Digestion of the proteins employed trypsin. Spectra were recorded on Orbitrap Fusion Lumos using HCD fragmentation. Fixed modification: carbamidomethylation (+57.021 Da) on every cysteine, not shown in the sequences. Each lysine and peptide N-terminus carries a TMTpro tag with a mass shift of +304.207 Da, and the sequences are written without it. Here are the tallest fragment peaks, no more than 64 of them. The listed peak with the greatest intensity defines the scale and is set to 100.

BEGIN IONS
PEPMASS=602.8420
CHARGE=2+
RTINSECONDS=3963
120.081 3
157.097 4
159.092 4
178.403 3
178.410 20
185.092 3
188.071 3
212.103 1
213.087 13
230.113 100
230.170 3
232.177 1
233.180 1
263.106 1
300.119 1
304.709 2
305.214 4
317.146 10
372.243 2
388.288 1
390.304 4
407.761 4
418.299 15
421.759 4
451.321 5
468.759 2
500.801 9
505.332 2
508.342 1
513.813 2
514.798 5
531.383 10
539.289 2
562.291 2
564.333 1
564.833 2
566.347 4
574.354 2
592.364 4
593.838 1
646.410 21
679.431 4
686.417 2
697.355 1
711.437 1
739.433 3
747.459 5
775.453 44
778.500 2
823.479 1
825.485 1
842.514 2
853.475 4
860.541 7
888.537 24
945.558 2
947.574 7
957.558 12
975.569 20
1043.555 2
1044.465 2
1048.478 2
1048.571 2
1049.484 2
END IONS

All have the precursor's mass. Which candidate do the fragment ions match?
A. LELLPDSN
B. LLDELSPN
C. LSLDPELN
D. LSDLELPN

Pick B, LLDELSPN. Count the b and y ions that match: 1 for A, 8 for B, 2 for C and 4 for D.

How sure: firm
Identified fragments: 230.113 y_2, 317.146 y_3, 418.299 b_1, 531.383 b_2, 646.410 b_3, 775.453 b_4, 888.537 b_5, 975.569 b_6, 212.103 y_2-H2O, 213.087 y_2-NH3, 300.119 y_3-NH3, 957.558 b_6-H2O, 390.304 a_1, 747.459 a_4, 860.541 a_5, 947.574 a_6, 593.838 parent-H2O^2, 157.097 SP-CO internal, 185.092 SP internal, 305.214 whole tag